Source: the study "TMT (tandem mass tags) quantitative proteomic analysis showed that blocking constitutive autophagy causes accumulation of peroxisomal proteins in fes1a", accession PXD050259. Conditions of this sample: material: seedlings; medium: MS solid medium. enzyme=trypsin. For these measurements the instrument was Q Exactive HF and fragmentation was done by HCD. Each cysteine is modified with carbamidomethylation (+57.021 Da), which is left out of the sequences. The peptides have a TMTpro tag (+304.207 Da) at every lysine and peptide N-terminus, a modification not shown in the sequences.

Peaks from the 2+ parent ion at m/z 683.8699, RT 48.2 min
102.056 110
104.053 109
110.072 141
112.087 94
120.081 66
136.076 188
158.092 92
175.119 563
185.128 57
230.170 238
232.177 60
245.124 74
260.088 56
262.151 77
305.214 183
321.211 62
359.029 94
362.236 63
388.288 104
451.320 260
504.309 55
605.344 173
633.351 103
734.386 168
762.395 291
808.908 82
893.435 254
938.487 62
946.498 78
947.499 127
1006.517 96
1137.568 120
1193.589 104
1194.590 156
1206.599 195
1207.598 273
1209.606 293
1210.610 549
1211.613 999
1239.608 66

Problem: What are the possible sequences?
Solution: GAAEEMIVSR
Probability correct: 99%
Alternative assignments: none close

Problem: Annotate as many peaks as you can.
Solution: 175.119 (y1+); 262.151 (y2+); 605.344 (y5+); 734.386 (y6+); 362.236 (b1+); 504.309 (b3+); 633.351 (b4+); 762.395 (b5+); 893.435 (b6+); 1006.517 (b7+); 158.092 (y1-NH3+); 245.124 (y2-NH3+); 102.056 (Imm-E); 104.053 (Imm-M); 112.087 (Imm-R-NH3); 305.214 (cleaved tag)

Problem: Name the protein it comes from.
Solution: UDP-glycosyltransferase 84A3 (UGT84A3, O23401), residues 406 to 415 (not unique: other genes encoding it, 3).